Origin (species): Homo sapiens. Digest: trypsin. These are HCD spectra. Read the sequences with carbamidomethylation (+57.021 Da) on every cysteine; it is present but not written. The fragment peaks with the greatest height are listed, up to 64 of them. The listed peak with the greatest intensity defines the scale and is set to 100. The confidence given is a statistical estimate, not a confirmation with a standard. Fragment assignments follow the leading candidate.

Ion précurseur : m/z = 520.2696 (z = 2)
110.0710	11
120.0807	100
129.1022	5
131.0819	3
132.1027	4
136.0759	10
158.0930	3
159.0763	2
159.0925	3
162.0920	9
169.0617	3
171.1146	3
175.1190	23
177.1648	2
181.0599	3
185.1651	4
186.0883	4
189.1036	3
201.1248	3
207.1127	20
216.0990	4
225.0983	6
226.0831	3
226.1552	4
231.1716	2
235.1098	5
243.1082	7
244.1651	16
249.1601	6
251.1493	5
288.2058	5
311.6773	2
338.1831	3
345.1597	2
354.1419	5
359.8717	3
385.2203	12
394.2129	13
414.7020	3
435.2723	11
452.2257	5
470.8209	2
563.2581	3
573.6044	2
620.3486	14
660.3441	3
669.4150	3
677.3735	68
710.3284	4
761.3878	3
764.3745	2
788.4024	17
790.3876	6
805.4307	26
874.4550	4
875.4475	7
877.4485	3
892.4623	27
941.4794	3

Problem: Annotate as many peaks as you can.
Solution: y1 = 175.1190; y2 = 288.2058; y3 = 435.2723; y5 = 620.3486; y6 = 677.3735; y7 = 805.4307; y8 = 892.4623; b2 = 235.1098; y1-NH3 = 158.0930; y6-NH3 = 660.3441; y7-NH3 = 788.4024; y8-H2O = 874.4550; y8-NH3 = 875.4475; b3-H2O = 345.1597; a2 = 207.1127; QG internal = 186.0883; SQ internal = 216.0990; QGG internal = 243.1082; imm F = 120.0807

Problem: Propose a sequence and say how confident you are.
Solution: FSQGGQFLR
Confidence in the match: confident, 99%
Also possible: n/a

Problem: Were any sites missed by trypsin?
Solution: There are none.

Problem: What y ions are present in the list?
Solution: y1, y2, y3, y5, y6, y7 and y8.

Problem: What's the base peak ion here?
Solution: The peak at m/z 120.0807 is the ion imm F, which here means the immonium ion of phenylalanine.